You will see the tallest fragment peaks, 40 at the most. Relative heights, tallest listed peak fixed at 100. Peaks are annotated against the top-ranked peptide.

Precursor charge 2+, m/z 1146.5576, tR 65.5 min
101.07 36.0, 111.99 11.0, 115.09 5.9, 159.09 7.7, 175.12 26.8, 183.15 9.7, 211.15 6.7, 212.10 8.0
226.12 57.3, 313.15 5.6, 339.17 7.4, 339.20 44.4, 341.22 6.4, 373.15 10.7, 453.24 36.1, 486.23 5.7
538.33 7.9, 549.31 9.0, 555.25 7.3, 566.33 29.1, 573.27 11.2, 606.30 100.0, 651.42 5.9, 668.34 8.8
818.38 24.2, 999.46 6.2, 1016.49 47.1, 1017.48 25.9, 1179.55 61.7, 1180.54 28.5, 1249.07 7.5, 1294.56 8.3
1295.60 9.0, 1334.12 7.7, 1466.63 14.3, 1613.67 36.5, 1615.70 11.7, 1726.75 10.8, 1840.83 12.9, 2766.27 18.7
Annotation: 101.07 = imm(Q), 175.12 = y1, 183.15 = a2, 211.15 = b2, 226.12 = int(PQ), 339.20 = b3, 341.22 = int(LNI), 453.24 = int(PQLN), 549.31 = b5-NH3, 566.33 = b5, 606.30 = y5, 818.38 = y7, 999.46 = y9-NH3, 1016.49 = y9, 1179.55 = y10, 1294.56 = y11, 1466.63 = y13, 1613.67 = y14, 1726.75 = y15, 1840.83 = y16
Putative peptide: LPQLNIFGDDYPTPDGTC(cam)IR
Match confidence: very strong
Molecular formula: C101H154N26O33S
Calculated monoisotopic mass: 2291.0892 Da
Share of listed intensity explained: 73%
Bonds covered: 12 of 19
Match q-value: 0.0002
Protein: UDP-glucose 4-epimerase (galE, S5ZXG7)
Location: 213-232
Neutral mass: 2291.101 Da
Order taken from the database: L1-P2, G8-D9, P12-T13, P14-D15, G16-I19

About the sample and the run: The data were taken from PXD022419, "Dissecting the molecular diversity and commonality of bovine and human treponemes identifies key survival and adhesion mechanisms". Conditions of this sample: organism: Treponema pedis; material: cell pellet. Peptides were generated by digestion with trypsin. Data acquired on Q Exactive.